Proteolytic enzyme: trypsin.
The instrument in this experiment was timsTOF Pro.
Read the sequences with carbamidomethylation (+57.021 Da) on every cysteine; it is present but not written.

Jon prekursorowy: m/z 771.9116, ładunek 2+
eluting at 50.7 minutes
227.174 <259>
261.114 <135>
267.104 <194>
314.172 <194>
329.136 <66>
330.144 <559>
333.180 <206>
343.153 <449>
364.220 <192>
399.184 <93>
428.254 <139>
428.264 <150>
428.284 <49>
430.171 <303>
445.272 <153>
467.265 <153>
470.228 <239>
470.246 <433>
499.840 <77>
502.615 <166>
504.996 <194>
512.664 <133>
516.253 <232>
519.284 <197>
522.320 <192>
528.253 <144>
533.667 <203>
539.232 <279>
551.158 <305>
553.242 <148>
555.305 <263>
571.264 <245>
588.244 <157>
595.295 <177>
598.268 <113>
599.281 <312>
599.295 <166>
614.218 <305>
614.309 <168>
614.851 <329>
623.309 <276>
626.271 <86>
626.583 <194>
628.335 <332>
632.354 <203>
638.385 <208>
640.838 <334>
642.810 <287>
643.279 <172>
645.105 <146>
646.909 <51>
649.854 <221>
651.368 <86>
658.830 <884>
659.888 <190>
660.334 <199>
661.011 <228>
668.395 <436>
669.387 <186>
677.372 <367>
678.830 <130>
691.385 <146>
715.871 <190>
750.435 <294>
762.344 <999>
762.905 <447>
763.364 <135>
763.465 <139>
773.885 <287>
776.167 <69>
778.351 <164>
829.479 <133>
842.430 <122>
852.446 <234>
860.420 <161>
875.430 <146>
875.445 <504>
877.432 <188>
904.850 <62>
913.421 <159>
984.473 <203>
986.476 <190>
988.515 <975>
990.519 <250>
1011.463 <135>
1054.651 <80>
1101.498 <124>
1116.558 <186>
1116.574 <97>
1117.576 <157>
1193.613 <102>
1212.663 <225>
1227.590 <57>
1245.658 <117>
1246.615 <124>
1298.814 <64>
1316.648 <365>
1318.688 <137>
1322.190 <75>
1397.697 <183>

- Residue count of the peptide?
  A total of 12 residues.

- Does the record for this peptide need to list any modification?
  Nope.

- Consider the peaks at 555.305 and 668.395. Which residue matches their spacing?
  The gap amounts to 113.090; the matching residue is leucine or isoleucine (L/I) at residue mass 113.084.

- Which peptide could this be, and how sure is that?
  #1 LIAEQLLYEHWK, 99%

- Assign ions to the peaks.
  470.25,y3
599.30,y4
762.34,y5
875.45,y6
988.52,y7
1116.57,y8
623.31,y9++
1316.65,y10
658.83,y10++
227.17,b2
555.31,b5
668.40,b6
1227.59,y9-H2O
614.31,y9-H2O++
651.37,b6-NH3
763.47,b7-H2O
1193.61,b10-NH3
762.91,prec-H2O++
430.17,int(YEH)

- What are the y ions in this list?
  y3, y4, y5, y6, y7, y8, y9 and y10.

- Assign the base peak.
  At m/z 762.344: y5, corresponding to the last 5 residues (YEHWK), charge 1+.

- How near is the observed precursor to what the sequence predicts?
  Compared with the calculated m/z (771.9194), the error amounts to -10.1 ppm.

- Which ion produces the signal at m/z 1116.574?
  m/z 1116.574 is identified as y8, representing the last 8 residues (QLLYEHWK), charge 1+.